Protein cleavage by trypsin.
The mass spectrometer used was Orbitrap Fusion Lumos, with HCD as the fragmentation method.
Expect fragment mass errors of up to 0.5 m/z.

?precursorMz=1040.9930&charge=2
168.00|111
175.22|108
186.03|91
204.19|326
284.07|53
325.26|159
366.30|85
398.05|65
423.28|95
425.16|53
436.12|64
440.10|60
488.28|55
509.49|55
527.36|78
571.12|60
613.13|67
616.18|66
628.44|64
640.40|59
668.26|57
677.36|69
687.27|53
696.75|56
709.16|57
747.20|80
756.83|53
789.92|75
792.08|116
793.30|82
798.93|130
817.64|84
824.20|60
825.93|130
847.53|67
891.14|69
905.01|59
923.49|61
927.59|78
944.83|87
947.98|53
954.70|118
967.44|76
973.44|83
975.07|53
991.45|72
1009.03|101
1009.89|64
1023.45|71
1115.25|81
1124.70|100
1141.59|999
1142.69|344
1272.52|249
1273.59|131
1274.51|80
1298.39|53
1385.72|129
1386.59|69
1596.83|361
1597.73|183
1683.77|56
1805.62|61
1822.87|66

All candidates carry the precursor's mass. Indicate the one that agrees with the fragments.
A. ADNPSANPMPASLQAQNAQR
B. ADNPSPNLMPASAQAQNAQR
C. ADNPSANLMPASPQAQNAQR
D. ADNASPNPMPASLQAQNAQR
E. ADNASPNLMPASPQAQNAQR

Candidate B, ADNPSPNLMPASAQAQNAQR. Matched b and y ion counts: 10 for A, 16 for B, 11 for C, 6 for D and 7 for E.

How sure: high, 99%
Annotation: 175.22 [y(1)], 284.07 [b(3)-NH3], 398.05 [b(4)], 488.28 [y(4)], 616.18 [y(5)], 668.26 [a(7)], 687.27 [y(6)], 789.92 [y(15)-H2O^2], 798.93 [y(15)^2], 891.14 [y(17)^2], 923.49 [b(9)-NH3], 947.98 [y(18)^2], 973.44 [y(9)], 1141.59 [y(11)], 1142.69 [y(11) isotope], 1272.52 [y(12)], 1273.59 [y(12) isotope], 1385.72 [y(13)], 1386.59 [y(13) isotope], 1596.83 [y(15)], 1597.73 [y(15) isotope], 1683.77 [y(16)]